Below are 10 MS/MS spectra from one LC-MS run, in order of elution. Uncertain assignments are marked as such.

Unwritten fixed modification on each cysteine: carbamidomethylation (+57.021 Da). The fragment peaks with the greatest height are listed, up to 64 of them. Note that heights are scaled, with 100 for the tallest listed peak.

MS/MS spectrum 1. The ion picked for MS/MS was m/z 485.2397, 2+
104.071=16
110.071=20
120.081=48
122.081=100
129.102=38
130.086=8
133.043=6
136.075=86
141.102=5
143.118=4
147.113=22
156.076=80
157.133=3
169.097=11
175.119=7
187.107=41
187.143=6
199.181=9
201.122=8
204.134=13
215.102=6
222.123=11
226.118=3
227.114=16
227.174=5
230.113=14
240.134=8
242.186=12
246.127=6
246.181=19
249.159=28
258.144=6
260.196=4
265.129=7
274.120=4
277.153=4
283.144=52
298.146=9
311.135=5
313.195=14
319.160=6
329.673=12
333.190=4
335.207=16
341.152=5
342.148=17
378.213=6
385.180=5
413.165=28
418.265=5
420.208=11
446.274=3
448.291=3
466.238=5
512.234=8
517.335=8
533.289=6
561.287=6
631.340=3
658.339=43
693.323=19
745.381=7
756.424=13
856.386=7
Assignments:
| m/z | ion |
|---|---|
| 147.11 | y1 +K |
| 204.13 | y2 +G |
| 319.16 | y3 +D |
| 420.21 | y4 +T |
| 533.29 | y5 +I |
| 693.32 | y6 +C |
| 856.39 | y7 +Y |
| 277.15 | b2 +LY |
| 129.10 | y1-H2O |
| 130.09 | y1-NH3 |
| 187.11 | y2-NH3 |
| 258.14 | y5-H2O++ |
| 249.16 | a2 |
| 133.04 | immonium C(cam) |
| 136.08 | immonium Y |
Interpretation: LYCITDGK [99%]
Monoisotopic mass: 968.4637 Da; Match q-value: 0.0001; Neutral mass: 968.465 Da

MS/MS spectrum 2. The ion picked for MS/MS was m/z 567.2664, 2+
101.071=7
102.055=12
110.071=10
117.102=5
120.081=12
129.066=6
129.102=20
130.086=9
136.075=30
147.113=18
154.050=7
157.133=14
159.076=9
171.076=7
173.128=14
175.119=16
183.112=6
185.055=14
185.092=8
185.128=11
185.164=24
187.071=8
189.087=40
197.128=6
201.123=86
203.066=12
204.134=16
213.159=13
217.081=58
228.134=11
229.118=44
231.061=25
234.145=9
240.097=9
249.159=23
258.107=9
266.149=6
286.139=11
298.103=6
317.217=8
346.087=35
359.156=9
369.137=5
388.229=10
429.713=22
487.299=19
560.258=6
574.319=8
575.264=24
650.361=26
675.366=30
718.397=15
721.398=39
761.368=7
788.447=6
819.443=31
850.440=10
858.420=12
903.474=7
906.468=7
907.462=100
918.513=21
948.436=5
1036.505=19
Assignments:
| m/z | ion |
|---|---|
| 147.11 | y1 +K |
| 204.13 | y2 +G |
| 317.22 | y3 +I |
| 574.32 | y5 +EQ |
| 675.37 | y6 +T |
| 788.45 | y7 +I |
| 903.47 | y8 +D |
| 231.06 | b2 +DD |
| 346.09 | b3 +D |
| 129.10 | y1-H2O |
| 130.09 | y1-NH3 |
| 203.07 | a2 |
| 101.07 | immonium Q |
| 102.06 | immonium E |
Interpretation: DDDITEQIGK [90%]
Monoisotopic mass: 1132.5248 Da; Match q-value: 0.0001; Neutral mass: 1132.518 Da

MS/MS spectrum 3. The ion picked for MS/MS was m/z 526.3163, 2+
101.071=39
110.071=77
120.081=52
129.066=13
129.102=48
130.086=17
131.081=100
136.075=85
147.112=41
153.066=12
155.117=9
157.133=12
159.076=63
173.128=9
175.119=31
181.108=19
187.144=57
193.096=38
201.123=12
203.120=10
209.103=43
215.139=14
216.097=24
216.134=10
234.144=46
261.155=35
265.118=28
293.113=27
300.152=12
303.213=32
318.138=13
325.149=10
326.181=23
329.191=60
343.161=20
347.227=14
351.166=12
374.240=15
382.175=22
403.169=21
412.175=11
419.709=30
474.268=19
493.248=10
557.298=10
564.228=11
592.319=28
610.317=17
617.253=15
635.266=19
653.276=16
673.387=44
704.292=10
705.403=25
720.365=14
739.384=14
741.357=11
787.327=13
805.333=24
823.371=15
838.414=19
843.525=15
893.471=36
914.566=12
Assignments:
| m/z | ion |
|---|---|
| 147.11 | y1 +K |
| 234.14 | y2 +S |
| 347.23 | y3 +I |
| 843.53 | y8 |
| 914.57 | y9 +A |
| 209.10 | b2 +HA |
| 493.25 | b5 +GIN |
| 592.32 | b6 +V |
| 705.40 | b7 +L |
| 129.10 | y1-H2O |
| 130.09 | y1-NH3 |
| 216.13 | y2-H2O |
| 181.11 | a2 |
| 110.07 | immonium H |
Interpretation: HAGINVLISK [99%]
Monoisotopic mass: 1050.6186 Da; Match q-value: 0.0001; Neutral mass: 1050.618 Da
Likely also present: SAGYGELLNK (2+, m/z 526.28): b2 159.08, b3 216.10, y2 261.16, y3 374.24, y6 673.39, y8 893.47

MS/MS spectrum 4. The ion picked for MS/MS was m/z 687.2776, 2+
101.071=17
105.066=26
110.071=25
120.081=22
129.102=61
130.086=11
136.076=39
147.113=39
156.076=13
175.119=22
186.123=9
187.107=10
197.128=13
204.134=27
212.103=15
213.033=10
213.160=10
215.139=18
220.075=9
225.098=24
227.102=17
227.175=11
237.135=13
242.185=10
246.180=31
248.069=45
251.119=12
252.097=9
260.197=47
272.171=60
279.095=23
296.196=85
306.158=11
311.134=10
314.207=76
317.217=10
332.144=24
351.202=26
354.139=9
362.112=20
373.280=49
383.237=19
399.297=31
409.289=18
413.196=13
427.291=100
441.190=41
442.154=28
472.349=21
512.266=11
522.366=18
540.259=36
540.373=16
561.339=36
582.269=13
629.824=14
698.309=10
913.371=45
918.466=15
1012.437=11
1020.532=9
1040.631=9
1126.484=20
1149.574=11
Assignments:
| m/z | ion |
|---|---|
| 175.12 | y1 +R |
| 306.16 | y2 +M |
| 582.27 | y4 +FE |
| 913.37 | y7 +SED |
| 1012.44 | y8 +V |
| 1126.48 | y9 +N |
| 248.07 | b2 +SC |
| 362.11 | b3 +N |
| 220.08 | a2 |
| 120.08 | immonium F |
Interpretation: SCNVSEDFEMR [90%]
Monoisotopic mass: 1372.5388 Da; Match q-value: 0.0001; Neutral mass: 1372.541 Da

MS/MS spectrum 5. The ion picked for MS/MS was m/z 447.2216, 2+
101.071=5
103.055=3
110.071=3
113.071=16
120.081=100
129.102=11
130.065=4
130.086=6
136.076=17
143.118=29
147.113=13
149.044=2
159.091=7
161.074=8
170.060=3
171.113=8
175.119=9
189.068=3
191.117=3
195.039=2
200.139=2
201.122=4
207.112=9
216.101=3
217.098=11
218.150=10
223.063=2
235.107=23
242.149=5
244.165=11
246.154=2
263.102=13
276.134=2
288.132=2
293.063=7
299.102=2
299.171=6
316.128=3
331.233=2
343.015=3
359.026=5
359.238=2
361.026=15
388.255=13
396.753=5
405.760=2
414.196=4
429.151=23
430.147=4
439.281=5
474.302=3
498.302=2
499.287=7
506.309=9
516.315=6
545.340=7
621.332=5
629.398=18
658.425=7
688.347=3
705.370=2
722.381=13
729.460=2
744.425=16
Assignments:
| m/z | ion |
|---|---|
| 147.11 | y1 +K |
| 244.17 | y2 +P |
| 705.37 | y5 +QFW |
| 189.07 | b2 +GM |
| 129.10 | y1-H2O |
| 130.09 | y1-NH3 |
| 688.35 | y5-NH3 |
| 161.07 | a2 |
| 101.07 | immonium Q |
| 120.08 | immonium F |
| 159.09 | immonium W |
Interpretation: GMQFWPK [80%]
Neutral mass: 892.429 Da

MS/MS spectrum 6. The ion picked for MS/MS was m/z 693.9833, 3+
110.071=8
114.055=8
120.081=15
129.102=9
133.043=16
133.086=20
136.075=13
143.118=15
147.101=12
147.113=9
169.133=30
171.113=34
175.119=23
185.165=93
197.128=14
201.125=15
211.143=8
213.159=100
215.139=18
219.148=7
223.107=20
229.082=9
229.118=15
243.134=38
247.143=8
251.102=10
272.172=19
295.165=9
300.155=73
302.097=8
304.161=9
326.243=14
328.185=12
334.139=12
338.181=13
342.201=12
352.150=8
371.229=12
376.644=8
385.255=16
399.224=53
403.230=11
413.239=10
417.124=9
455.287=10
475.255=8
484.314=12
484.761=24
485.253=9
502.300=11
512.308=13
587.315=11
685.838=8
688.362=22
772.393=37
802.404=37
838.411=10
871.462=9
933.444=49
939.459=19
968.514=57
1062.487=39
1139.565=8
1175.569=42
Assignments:
| m/z | ion |
|---|---|
| 175.12 | y1 +R |
| 272.17 | y2 +P |
| 385.26 | y3 +I |
| 587.32 | y5 +SD |
| 772.39 | y7 +GQ |
| 871.46 | y8 +V |
| 968.51 | y9 +P |
| 484.76 | y9++ |
| 247.14 | b2 +VF |
| 219.15 | a2 |
| 120.08 | immonium F |
| 133.04 | immonium C(cam) |
Interpretation: VFCCGQSCLPVGQSDIPR [90%]
Monoisotopic mass: 2078.9336 Da; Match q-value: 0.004; Neutral mass: 2078.928 Da
Likely also present: LVLEMNGEVVER (2+, m/z 694.37): b2 213.16, y2 304.16, b3 326.24, y3 403.23, b4 455.29, y4 502.30, y6 688.36, y7 802.40, y8 933.44, y9 1062.49, y10 1175.57

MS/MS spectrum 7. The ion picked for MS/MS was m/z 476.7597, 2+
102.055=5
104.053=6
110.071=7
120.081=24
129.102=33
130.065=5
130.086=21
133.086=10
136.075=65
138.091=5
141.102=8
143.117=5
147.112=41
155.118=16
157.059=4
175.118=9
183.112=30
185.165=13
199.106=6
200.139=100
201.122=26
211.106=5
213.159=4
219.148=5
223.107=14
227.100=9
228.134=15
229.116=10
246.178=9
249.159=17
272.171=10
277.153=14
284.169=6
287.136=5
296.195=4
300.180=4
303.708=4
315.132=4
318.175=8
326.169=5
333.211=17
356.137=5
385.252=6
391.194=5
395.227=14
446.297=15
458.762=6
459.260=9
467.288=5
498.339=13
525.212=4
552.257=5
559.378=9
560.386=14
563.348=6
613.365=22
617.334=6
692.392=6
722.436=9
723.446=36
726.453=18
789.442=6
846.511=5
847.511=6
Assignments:
| m/z | ion |
|---|---|
| 147.11 | y1 +K |
| 563.35 | y5 |
| 692.39 | y6 +E |
| 789.44 | y7 +P |
| 395.23 | y7++ |
| 129.10 | y1-H2O |
| 130.09 | y1-NH3 |
| 277.15 | y2-NH3 |
| 326.17 | int. PEV |
| 102.06 | immonium E |
| 120.08 | immonium F |
| 136.08 | immonium Y |
Interpretation: YPEVLGFK [98%]
Monoisotopic mass: 951.5066 Da; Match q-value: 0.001; Neutral mass: 951.505 Da
Likely also present: NLYIISVK (2+, m/z 475.29): b2 228.13, y2 246.18, y3 333.21, b3 391.19, y4 446.30, y5 559.38, y6 722.44

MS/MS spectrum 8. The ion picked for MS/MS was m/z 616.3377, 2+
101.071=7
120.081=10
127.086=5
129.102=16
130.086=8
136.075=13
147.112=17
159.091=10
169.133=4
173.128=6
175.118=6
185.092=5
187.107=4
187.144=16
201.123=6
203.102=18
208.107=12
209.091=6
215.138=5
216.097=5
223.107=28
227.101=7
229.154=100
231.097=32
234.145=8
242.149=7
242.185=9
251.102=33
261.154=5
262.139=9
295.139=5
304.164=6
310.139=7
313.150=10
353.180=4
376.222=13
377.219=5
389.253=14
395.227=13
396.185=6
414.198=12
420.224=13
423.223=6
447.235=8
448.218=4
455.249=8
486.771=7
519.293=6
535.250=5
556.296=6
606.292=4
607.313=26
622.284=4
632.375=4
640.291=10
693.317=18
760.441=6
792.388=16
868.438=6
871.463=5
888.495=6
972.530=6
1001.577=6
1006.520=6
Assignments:
| m/z | ion |
|---|---|
| 147.11 | y1 +K |
| 234.15 | y2 +S |
| 420.22 | y3 +W |
| 519.29 | y4 +V |
| 632.38 | y5 +L |
| 760.44 | y6 +Q |
| 888.50 | y7 +Q |
| 1001.58 | y8 +I |
| 231.10 | b2 +TE |
| 129.10 | y1-H2O |
| 130.09 | y1-NH3 |
| 871.46 | y7-NH3 |
| 203.10 | a2 |
| 101.07 | immonium Q |
| 159.09 | immonium W |
Interpretation: TEIQQLVWSK [99%]
Monoisotopic mass: 1230.6608 Da; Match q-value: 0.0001; Neutral mass: 1230.661 Da

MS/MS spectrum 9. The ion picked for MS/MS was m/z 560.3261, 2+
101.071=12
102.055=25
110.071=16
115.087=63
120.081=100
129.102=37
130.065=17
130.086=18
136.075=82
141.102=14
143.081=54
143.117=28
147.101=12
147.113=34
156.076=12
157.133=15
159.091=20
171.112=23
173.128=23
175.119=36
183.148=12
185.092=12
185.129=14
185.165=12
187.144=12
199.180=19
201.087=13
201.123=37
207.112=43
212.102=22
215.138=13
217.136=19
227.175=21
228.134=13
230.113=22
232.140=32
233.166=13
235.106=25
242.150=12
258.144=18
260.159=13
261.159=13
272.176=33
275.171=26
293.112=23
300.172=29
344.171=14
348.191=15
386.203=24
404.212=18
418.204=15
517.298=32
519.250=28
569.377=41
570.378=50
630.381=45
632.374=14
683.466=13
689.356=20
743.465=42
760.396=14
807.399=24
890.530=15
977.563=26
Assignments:
| m/z | ion |
|---|---|
| 147.11 | y1 +K |
| 275.17 | y2 +Q |
| 404.21 | y3 +E |
| 517.30 | y4 +L |
| 630.38 | y5 +L |
| 743.47 | y6 +L |
| 890.53 | y7 +F |
| 977.56 | y8 +S |
| 143.08 | b2 +AA |
| 230.11 | b3 +S |
| 129.10 | y1-H2O |
| 130.09 | y1-NH3 |
| 258.14 | y2-NH3 |
| 386.20 | y3-H2O |
| 212.10 | b3-H2O |
| 115.09 | a2 |
| 348.19 | int. SFL |
| 101.07 | immonium Q |
| 102.06 | immonium E |
| 120.08 | immonium F |
Interpretation: AASFLLLEQK [99%]
Monoisotopic mass: 1118.6336 Da; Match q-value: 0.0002; Neutral mass: 1118.638 Da
Likely also present: VDDHIGVAIAGLTADGR (3+, m/z 560.63): y1 175.12, y2 232.14, y4 418.20, y5 519.25, y7 689.36, y8 760.40, b8 807.40

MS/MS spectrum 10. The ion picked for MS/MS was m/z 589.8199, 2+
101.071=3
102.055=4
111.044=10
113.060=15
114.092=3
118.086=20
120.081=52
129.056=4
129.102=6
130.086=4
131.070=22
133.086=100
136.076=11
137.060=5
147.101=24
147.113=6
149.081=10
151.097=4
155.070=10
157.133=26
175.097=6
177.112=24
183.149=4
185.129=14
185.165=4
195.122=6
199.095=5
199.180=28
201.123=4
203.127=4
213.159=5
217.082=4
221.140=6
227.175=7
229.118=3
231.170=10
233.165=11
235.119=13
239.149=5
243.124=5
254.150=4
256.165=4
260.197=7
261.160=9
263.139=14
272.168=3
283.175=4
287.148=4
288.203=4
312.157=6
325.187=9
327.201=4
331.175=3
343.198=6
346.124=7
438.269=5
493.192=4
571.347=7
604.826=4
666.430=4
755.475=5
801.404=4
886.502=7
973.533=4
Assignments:
| m/z | ion |
|---|---|
| 118.09 | y1 +V |
| 231.17 | y2 +L |
| 185.13 | b2 +AI |
| 256.17 | b3 +A |
| 343.20 | b4 +S |
| 801.40 | b8 |
| 213.16 | y2-H2O |
| 325.19 | b4-H2O |
| 438.27 | b5-H2O |
| 157.13 | a2 |
| 346.12 | int. SEE |
| 493.19 | int. SEEF |
| 102.06 | immonium E |
| 120.08 | immonium F |
Interpretation: AIASISEEFLV [99%]
Monoisotopic mass: 1177.6231 Da; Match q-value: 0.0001; Neutral mass: 1177.625 Da

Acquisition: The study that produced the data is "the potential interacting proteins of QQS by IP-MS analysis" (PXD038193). Organism(s): Arabidopsis thaliana. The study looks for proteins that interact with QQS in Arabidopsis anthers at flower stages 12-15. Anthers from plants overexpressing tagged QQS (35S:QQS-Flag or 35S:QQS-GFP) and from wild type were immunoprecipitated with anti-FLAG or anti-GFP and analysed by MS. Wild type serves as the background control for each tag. Anthers at flower stages 12-15 were collected; proteins were immunoprecipitated via the FLAG or GFP tag and analysed by LC-MS/MS on an LTQ instrument. Proteolysis was carried out with trypsin. The spectra come from LTQ, and fragmentation was by HCD.